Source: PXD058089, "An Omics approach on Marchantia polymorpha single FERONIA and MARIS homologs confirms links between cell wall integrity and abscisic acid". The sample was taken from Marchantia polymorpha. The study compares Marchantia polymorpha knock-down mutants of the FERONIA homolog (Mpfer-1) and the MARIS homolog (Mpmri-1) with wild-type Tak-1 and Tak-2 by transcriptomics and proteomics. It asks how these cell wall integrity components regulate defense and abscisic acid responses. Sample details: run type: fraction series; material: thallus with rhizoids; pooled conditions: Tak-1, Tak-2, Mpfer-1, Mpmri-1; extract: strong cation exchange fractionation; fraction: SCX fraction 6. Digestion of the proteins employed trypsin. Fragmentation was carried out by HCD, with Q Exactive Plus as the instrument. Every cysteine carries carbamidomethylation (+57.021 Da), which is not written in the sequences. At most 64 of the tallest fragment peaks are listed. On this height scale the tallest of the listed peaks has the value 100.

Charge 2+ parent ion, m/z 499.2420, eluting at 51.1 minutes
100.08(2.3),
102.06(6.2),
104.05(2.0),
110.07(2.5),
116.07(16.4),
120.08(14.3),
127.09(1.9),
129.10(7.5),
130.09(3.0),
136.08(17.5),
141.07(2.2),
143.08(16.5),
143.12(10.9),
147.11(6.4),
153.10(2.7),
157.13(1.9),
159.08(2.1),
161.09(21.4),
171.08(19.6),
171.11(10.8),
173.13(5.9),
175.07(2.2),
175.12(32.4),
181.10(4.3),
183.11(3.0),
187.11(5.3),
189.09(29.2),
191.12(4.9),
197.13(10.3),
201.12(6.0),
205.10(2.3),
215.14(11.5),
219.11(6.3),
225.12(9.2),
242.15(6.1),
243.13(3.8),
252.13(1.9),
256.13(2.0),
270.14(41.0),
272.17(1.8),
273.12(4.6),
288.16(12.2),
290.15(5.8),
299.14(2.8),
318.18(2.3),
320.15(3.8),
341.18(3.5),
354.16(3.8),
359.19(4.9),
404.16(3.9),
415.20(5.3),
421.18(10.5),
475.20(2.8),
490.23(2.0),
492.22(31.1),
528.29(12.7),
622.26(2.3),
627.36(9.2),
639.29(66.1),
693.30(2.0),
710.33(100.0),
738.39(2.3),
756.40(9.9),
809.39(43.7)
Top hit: STVAFAMDR [very high, 99%]
Intensity explained: 72%; Backbone bonds with an ion: 7 of 8; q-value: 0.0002; Precursor neutral mass: 996.469 Da; Stretches of unproven order: S1-T2
Annotation: imm M 104.05 | imm F 120.08 | internal-VA-CO 143.12 | a2 161.09 | b2-H2O 171.08 | internal-VA 171.11 | internal-TV-CO 173.13 | y1 175.12 | internal-TV-H2O 183.11 | b2 189.09 | internal-AF-CO 191.12 | internal-TV 201.12 | internal-AF 219.11 | b3-H2O 270.14 | y2-NH3 273.12 | b3 288.16 | y2 290.15 | internal-VAF 318.18 | y5^2+ 320.15 | b4-H2O 341.18 | b4 359.19 | y3-NH3 404.16 | y3 421.18 | y4-NH3 475.20 | parent-H2O^2+ 490.23 | y4 492.22 | y5-NH3 622.26 | y5 639.29 | y6-NH3 693.30 | y6 710.33 | y7 809.39